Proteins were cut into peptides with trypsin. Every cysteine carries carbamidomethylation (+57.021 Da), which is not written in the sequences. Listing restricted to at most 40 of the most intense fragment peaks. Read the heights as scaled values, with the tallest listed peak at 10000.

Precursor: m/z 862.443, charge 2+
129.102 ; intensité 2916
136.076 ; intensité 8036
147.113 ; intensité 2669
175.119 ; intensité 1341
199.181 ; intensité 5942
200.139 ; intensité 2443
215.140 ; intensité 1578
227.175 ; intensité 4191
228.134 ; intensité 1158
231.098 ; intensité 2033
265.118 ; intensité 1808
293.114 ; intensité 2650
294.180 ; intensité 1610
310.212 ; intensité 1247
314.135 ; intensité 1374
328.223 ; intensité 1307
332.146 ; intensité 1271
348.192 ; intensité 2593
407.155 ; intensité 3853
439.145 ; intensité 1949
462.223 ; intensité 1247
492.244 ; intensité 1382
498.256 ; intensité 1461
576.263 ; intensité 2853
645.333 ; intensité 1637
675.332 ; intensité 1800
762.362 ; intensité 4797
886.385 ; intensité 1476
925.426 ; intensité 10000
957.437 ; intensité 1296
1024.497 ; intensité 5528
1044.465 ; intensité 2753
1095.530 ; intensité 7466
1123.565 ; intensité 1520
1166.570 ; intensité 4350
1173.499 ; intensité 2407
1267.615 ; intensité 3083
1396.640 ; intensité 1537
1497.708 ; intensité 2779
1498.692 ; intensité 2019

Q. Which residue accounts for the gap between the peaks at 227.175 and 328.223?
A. The distance between the peaks is 101.048, which fits the residue mass of threonine (T), 101.048.

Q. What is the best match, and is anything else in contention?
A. ILTETAAVYSVNDAEK (confidence 99%)

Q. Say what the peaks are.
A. 129.102 [y1-H2O]; 136.076 [imm. Y]; 147.113 [y1]; 199.181 [a2]; 215.140 [LT internal]; 227.175 [b2]; 231.098 [TE internal]; 310.212 [b3-H2O]; 314.135 [TET-H2O internal]; 328.223 [b3]; 332.146 [TET internal]; 462.223 [y4]; 576.263 [y5]; 675.332 [y6]; 762.362 [y7]; 925.426 [y8]; 1024.497 [y9]; 1095.530 [y10]; 1166.570 [y11]; 1267.615 [y12]; 1497.708 [y14]

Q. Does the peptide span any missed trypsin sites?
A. None present.

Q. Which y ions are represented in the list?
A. y1, y4, y5, y6, y7, y8, y9, y10, y11, y12 and y14.